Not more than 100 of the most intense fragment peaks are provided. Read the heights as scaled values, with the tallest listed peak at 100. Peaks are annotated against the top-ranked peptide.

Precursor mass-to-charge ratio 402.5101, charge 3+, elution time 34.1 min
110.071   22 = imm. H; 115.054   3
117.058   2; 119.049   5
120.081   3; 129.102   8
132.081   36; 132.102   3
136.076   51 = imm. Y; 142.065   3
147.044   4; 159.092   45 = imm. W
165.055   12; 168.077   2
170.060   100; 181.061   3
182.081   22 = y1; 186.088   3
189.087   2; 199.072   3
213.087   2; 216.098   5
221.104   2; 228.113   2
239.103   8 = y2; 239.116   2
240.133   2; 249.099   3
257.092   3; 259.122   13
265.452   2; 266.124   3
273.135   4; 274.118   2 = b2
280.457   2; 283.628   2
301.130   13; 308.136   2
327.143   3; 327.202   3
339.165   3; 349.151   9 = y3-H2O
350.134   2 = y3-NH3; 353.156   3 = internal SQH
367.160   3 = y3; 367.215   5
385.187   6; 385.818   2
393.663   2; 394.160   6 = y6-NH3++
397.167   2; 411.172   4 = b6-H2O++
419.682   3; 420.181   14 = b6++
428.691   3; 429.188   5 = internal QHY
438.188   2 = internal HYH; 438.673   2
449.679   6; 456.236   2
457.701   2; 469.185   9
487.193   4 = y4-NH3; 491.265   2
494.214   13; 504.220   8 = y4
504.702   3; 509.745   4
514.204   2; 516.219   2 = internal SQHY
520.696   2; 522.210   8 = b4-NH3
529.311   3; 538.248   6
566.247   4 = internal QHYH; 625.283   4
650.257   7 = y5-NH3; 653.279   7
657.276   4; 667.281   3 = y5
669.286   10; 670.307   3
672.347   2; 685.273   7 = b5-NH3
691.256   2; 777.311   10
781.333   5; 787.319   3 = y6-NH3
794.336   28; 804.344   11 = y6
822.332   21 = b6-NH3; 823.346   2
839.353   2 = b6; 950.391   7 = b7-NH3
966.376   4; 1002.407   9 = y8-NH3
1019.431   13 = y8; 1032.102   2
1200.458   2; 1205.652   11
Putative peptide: WSQHYHQGY - 99%
Modifications: none
Chemical formula: C56H68N16O15
Mass error: +2.9 ppm
Matched intensity: 41%
Cleavages seen: 8 of 8
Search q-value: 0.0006
Order not fixed by the main ion series: none

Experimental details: Sample species: Homo sapiens. The sample: material: primary tumor tissue (large intestine); clinical group: colorectal adenocarcinoma; extract: HLA class I peptides (W6/32 immunoprecipitation). Data were acquired on peptides that had not been treated with a protease. Spectra were acquired on Orbitrap Ascend.